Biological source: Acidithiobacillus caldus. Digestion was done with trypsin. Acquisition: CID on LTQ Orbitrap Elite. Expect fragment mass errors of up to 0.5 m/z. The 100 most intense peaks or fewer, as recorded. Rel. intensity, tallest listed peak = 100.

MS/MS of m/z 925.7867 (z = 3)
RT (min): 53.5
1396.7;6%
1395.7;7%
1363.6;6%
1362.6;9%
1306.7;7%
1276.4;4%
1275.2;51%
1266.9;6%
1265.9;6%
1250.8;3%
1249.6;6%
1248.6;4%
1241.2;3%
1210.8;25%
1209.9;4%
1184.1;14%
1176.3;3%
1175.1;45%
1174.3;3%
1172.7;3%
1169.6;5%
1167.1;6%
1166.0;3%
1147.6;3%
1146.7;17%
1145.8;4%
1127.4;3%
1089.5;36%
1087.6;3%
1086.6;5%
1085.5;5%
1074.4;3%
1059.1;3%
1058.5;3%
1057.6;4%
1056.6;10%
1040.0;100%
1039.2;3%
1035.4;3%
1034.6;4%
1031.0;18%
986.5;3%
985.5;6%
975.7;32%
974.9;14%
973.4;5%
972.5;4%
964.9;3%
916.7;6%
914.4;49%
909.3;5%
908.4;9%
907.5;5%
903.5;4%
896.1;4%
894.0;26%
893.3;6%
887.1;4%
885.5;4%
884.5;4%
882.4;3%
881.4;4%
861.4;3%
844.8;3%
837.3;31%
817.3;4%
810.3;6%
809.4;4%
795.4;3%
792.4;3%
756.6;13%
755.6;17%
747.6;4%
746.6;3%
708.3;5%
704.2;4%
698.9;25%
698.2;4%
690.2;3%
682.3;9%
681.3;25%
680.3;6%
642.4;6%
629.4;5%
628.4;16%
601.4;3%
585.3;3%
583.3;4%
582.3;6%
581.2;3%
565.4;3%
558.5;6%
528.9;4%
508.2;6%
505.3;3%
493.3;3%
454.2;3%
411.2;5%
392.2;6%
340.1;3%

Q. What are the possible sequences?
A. QVEAGNVEYLYNPELATNQHINMK (0.99)

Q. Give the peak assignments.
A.
y(3)	392.2
y(4)	505.3
y(5)	642.4
b(7)-NH3	681.3
b(7)-NH3 iso1	682.3
y(13) 2+	755.6
b(8)-H2O	809.4
y(14) 2+	837.3
b(9)-H2O	972.5
y(16) 2+	974.9
y(8)	985.5
y(8) iso1	986.5
y(17)-NH3 2+ or y(17)-H2O 2+	1031.0
y(9)	1056.6
y(9) iso1	1057.6
y(10)	1169.6
b(12)-H2O	1362.6
b(12)-H2O iso1	1363.6
y(12)	1395.7
y(12) iso1	1396.7

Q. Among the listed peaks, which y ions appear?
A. y3, y4, y5, y8, y9, y10, y12, y13, y14 and y16.

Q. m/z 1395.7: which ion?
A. For m/z 1395.7, the assignment is y(12): the last 12 residues (PELATNQHINMK), charge 1+.